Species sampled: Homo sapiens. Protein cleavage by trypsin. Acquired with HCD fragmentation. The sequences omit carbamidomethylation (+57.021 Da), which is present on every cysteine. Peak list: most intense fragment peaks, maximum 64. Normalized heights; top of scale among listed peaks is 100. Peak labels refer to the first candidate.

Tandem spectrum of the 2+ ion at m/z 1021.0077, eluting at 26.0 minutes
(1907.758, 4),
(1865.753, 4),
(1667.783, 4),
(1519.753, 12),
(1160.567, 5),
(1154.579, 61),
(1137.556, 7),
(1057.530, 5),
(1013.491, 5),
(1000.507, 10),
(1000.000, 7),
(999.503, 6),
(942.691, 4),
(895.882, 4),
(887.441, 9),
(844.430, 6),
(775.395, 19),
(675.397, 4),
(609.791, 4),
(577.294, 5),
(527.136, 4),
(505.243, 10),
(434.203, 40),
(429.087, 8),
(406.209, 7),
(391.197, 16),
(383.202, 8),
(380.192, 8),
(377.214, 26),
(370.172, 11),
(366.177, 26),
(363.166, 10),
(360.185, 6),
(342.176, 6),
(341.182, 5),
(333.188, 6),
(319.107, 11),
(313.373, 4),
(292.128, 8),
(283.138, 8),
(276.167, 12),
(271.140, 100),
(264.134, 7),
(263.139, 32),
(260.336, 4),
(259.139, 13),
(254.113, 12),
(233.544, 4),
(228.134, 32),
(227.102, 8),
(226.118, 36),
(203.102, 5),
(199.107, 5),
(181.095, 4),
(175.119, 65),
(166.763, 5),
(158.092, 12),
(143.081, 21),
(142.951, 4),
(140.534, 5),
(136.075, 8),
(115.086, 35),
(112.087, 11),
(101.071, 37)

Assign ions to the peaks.
175.119 y1 +R, 276.167 y2 +T, 377.214 y3 +T, 577.294 y5 +AE, 775.395 y7 +PT, 1000.507 y9 +PQ, 1057.530 y10 +G, 1154.579 y11 +P, 143.081 b1 +[Carbamyl]-V, 271.140 b2 +Q, 434.203 b3 +Y, 505.243 b4 +A, 887.441 b7 +PER, 158.092 y1-NH3, 259.139 y2-NH3, 360.185 y3-NH3, 1137.556 y11-NH3, 1519.753 y14-NH3, 254.113 b2-NH3, 115.086 a1, 406.209 a3, 181.095 int. PT-H2O, 199.107 int. PT, 203.102 int. TT, 226.118 int. PQ, 227.102 int. PE, 264.134 int. QY-CO, 283.138 int. GPQ, 292.128 int. QY, 363.166 int. QYA, 380.192 int. PGPQ, 383.202 int. PER, 101.071 imm(Q), 112.087 imm(R-NH3), 136.075 imm(Y)

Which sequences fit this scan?
[Carbamyl]-VQYAPERPGPQPTAETTR
Assignment confidence: 0.99

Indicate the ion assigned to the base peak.
m/z 271.140 = b2; the first 2 residues (VQ), charge 1+.

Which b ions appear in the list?
b1, b2, b3, b4 and b7.